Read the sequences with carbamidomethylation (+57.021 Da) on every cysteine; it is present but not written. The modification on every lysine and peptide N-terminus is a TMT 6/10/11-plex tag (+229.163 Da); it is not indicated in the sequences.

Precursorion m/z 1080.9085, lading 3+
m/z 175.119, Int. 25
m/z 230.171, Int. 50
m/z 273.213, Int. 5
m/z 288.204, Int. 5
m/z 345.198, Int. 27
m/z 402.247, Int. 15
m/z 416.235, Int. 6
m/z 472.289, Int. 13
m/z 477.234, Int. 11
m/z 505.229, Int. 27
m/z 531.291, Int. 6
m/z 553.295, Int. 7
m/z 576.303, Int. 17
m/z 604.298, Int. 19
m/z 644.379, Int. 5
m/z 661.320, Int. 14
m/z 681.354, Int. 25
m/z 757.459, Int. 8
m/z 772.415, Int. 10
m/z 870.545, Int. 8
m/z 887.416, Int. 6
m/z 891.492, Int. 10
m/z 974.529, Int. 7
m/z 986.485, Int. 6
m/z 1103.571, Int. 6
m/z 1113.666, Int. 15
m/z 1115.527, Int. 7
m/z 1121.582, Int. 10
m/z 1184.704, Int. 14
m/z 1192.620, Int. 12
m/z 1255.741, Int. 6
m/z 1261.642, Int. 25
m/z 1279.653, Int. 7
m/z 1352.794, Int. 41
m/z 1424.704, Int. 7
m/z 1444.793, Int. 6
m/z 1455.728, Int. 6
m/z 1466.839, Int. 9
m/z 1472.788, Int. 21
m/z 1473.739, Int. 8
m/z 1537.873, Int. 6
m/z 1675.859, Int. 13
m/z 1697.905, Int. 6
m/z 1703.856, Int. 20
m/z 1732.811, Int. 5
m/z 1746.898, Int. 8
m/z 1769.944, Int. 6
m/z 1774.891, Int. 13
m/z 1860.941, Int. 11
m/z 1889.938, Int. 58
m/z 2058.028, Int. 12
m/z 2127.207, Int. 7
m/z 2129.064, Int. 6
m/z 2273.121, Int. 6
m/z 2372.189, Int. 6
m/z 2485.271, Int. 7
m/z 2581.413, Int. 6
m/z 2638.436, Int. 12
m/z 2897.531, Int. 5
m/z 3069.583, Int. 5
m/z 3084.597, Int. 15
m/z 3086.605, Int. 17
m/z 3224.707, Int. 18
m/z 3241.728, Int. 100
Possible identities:
- DCVGPEVEKACANPAAGSVILLENLR | 0.99
Precursor error: -0.4 ppm
Share of listed intensity explained: 50%
Backbone bonds with an ion: 22 of 25
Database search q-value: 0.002
Protein match: Phosphoglycerate kinase 1 (PGK1, P00558)
Protein's organism: Homo sapiens
Interpreted peaks: 175.12 -> y1 | 288.20 -> y2 | 402.25 -> y3 | 531.29 -> y4 | 644.38 -> y5 | 757.46 -> y6 | 870.55 -> y7 | 1113.67 -> y10 | 1184.70 -> y11 | 1255.74 -> y12 | 1352.79 -> y13 | 1466.84 -> y14 | 1537.87 -> y15 | 1697.91 -> y16 | 345.20 -> b1 | 505.23 -> b2 | 604.30 -> b3 | 661.32 -> b4 | 887.42 -> b6 | 986.49 -> b7 | 1115.53 -> b8 | 1472.79 -> b9 | 772.42 -> b10(2+) | 1703.86 -> b11 | 1774.89 -> b12 | 477.23 -> a2 | 576.30 -> a3 | 1444.79 -> a9 | 1675.86 -> a11 | 1746.90 -> a12 | 230.17 -> tag ion

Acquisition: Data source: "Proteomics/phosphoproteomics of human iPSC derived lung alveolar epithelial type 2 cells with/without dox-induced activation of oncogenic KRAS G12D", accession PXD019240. Source organism: Homo sapiens. Conditions of this sample: strain: iPSC line with NKX2-1 GFP and SFTPC tdTomato reporters; material: iPSC-derived alveolar epithelial type 2 cells; genotype: doxycycline-inducible KRAS G12D in AAVS1; extract: whole proteome; tmt mix: doxycycline vs vehicle. Digest: trypsin. The peptides were measured on Q Exactive HF-X. Peaks come from MaxQuant's processed lists, in which most multiply charged fragments are given as 1+.